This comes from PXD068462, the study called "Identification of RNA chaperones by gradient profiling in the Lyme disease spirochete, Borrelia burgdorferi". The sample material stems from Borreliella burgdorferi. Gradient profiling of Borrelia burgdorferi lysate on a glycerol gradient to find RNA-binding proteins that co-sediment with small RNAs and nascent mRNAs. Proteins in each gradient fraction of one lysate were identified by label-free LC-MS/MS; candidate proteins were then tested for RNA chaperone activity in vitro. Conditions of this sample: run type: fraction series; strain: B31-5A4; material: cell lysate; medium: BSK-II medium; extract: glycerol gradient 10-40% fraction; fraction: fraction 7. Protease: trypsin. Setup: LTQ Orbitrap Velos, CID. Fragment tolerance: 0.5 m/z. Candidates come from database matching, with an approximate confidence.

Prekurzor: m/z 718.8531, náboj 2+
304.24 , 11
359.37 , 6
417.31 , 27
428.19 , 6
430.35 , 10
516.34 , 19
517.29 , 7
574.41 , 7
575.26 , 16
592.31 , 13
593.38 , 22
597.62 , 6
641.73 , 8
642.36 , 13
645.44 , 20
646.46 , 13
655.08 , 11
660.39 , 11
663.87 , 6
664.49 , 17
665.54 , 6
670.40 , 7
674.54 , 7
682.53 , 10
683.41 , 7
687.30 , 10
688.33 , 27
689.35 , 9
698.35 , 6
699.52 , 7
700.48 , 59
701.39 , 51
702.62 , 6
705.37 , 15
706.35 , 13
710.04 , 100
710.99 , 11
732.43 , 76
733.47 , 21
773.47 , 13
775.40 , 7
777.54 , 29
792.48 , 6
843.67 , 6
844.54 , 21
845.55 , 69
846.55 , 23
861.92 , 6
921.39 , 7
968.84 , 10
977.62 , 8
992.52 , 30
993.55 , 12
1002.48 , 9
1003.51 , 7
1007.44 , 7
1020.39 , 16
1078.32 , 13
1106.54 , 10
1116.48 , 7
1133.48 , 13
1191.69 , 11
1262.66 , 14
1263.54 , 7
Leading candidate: GADSNFLSEVLER
Probability correct: 0.99
Lower-ranked matches: none found
Modifications: none | Calculated mass: 1435.6943 Da | Error: -1.9 ppm | Backbone bonds with an ion: 10 of 12 | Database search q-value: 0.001 | Organism: Borreliella burgdorferi
Ion assignments:
304.24 , 11 <y2>
359.37 , 6 <unassigned>
417.31 , 27 <y3>
428.19 , 6 <b5-NH3>
430.35 , 10 <unassigned>
516.34 , 19 <y4>
517.29 , 7 <y4 M+1>
574.41 , 7 <unassigned>
575.26 , 16 <b6-NH3>
592.31 , 13 <b6>
593.38 , 22 <unassigned>
597.62 , 6 <unassigned>
641.73 , 8 <unassigned>
642.36 , 13 <unassigned>
645.44 , 20 <y5>
646.46 , 13 <unassigned>
655.08 , 11 <y11^2+>
660.39 , 11 <unassigned>
663.87 , 6 <unassigned>
664.49 , 17 <unassigned>
665.54 , 6 <unassigned>
670.40 , 7 <unassigned>
674.54 , 7 <unassigned>
682.53 , 10 <unassigned>
683.41 , 7 <unassigned>
687.30 , 10 <b7-H2O>
688.33 , 27 <b7-NH3>
689.35 , 9 <b7-NH3 M+1>
698.35 , 6 <unassigned>
699.52 , 7 <unassigned>
700.48 , 59 <unassigned>
701.39 , 51 <unassigned>
702.62 , 6 <unassigned>
705.37 , 15 <b7>
706.35 , 13 <unassigned>
710.04 , 100 <prec-H2O^2+>
710.99 , 11 <unassigned>
732.43 , 76 <y6>
733.47 , 21 <y6 M+1>
773.47 , 13 <unassigned>
775.40 , 7 <b8-NH3>
777.54 , 29 <unassigned>
792.48 , 6 <b8>
843.67 , 6 <unassigned>
844.54 , 21 <unassigned>
845.55 , 69 <y7>
846.55 , 23 <y7 M+1>
861.92 , 6 <unassigned>
921.39 , 7 <b9>
968.84 , 10 <unassigned>
977.62 , 8 <unassigned>
992.52 , 30 <y8>
993.55 , 12 <y8 M+1>
1002.48 , 9 <b10-H2O>
1003.51 , 7 <unassigned>
1007.44 , 7 <unassigned>
1020.39 , 16 <b10>
1078.32 , 13 <unassigned>
1106.54 , 10 <y9>
1116.48 , 7 <b11-NH3>
1133.48 , 13 <b11>
1191.69 , 11 <unassigned>
1262.66 , 14 <b12>
1263.54 , 7 <b12 M+1>